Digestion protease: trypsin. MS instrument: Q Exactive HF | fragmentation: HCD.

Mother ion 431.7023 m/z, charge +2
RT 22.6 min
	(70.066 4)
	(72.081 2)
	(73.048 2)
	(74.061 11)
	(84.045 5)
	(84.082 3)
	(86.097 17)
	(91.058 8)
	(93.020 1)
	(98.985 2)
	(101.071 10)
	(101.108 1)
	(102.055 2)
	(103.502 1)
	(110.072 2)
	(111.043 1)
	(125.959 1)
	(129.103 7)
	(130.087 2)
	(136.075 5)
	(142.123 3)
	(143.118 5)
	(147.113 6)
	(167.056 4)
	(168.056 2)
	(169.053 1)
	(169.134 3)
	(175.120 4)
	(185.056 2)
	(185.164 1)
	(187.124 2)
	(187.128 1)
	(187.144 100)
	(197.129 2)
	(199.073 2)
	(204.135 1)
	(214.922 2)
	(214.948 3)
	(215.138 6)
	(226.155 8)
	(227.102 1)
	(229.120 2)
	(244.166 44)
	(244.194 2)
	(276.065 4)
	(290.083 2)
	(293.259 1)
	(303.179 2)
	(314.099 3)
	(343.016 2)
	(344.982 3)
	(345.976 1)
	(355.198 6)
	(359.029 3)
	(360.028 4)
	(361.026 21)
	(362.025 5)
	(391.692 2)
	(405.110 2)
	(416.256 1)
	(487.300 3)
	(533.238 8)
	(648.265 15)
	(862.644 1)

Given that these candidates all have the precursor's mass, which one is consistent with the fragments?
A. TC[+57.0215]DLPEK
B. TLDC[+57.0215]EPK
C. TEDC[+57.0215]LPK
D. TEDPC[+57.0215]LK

B, TLDC[+57.0215]EPK. Matches (b and y ions) = 1 for A, 5 for B, 2 for C and 1 for D.

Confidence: strong
Assigned peaks:
- imm(P), 70.066
- a1, 74.061
- imm(E-H2O), 84.045
- imm(K-NH3), 84.082
- imm(L/I), 86.097
- imm(K), 101.108
- imm(E), 102.055
- y1-H2O, 129.103
- y1-NH3, 130.087
- y1, 147.113
- a2, 187.144
- b2-H2O, 197.129
- b2, 215.138
- y2-H2O, 226.155
- int. EP, 227.102
- int. LD, 229.120
- y2, 244.166
- int. DC[+57.0215], 276.065
- y3-H2O, 355.198
- y4, 533.238
- y5, 648.265